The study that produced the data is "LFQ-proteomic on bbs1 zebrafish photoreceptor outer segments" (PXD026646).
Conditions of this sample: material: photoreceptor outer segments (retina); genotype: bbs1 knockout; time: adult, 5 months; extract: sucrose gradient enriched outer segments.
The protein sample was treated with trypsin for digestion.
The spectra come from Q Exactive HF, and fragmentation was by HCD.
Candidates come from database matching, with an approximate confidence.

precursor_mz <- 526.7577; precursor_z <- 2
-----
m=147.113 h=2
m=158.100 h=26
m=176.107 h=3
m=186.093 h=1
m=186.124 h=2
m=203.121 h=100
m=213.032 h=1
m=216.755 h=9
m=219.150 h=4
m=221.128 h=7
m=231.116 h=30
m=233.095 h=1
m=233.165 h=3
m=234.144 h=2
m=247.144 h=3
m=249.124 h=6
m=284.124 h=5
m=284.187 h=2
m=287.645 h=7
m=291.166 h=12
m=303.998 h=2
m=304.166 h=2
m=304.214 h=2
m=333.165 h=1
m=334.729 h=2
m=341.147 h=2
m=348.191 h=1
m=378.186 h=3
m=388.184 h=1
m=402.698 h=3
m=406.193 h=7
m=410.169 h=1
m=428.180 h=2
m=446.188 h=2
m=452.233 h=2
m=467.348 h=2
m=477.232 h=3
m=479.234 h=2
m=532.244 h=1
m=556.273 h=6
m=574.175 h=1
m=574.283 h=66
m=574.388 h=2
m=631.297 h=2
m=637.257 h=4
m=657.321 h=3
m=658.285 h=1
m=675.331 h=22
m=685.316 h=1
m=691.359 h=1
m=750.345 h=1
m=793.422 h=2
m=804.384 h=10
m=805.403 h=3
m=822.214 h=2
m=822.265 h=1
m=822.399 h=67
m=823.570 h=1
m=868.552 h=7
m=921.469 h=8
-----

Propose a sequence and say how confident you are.
MVFTPADGSK (near certain, 99%)

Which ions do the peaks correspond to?
147.113 (y1), 203.121 (a2), 219.150 (int. VF-CO), 221.128 (int. FT-CO), 231.116 (b2), 234.144 (y2), 247.144 (int. VF), 249.124 (int. FT), 284.124 (int. PAD), 287.645 (y6²⁺), 291.166 (y3), 341.147 (int. PADG), 348.191 (int. VFT), 378.186 (b3), 388.184 (y4-H2O), 402.698 (y8-H2O²⁺), 406.193 (y4), 428.180 (int. PADGS), 452.233 (y9-H2O²⁺), 477.232 (y5), 479.234 (b4), 556.273 (y6-H2O), 574.283 (y6), 657.321 (y7-H2O), 675.331 (y7), 804.384 (y8-H2O), 822.399 (y8), 921.469 (y9)

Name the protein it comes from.
Isocitrate dehydrogenase [NADP] (idh2, Q7ZUP6), residues 192 to 201.

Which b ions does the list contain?
b2, b3 and b4.

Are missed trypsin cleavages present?
Missed sites: 0.